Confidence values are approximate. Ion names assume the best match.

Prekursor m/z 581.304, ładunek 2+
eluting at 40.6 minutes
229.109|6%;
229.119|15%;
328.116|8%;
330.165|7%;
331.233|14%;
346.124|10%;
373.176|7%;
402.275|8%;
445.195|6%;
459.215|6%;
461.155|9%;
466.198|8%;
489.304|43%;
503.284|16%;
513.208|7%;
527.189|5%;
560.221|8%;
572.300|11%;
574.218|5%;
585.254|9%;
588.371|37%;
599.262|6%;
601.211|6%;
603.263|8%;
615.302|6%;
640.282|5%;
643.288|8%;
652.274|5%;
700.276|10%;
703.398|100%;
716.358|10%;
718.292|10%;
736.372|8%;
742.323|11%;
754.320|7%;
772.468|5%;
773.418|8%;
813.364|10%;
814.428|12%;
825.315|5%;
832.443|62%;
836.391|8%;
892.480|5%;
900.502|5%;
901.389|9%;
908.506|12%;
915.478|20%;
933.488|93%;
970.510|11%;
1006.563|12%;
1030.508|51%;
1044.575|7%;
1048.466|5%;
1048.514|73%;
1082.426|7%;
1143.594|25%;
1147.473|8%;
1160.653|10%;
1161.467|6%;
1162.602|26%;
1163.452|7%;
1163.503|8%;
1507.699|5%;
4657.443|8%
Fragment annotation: [(331.233, "y3 +IAK"), (402.275, "y4 +A"), (489.304, "y5 +S"), (588.371, "y6 +V"), (703.398, "y7 +D"), (832.443, "y8 +E"), (933.488, "y9 +T"), (1048.514, "y10 +D"), (229.119, "b2 +LD"), (330.165, "b3 +T"), (459.215, "b4 +E"), (814.428, "y8-H2O"), (915.478, "y9-H2O"), (1030.508, "y10-H2O"), (742.323, "b7-H2O"), (813.364, "b8-H2O"), (572.300, "prec-H2O^2+"), (328.116, "int. DTE-H2O"), (346.124, "int. DTE"), (445.195, "int. TEDV")]
First choice: LDTEDVSAIAK, firm
Mods: none; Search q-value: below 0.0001; Order not fixed by the main ion series: I9-K11

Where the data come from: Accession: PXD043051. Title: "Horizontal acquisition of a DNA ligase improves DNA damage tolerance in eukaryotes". The analysed material came from Adineta vaga. Experimental condition: material: whole animal soluble protein extract. The peptides result from digestion with trypsin. Instrument for these spectra: timsTOF Pro.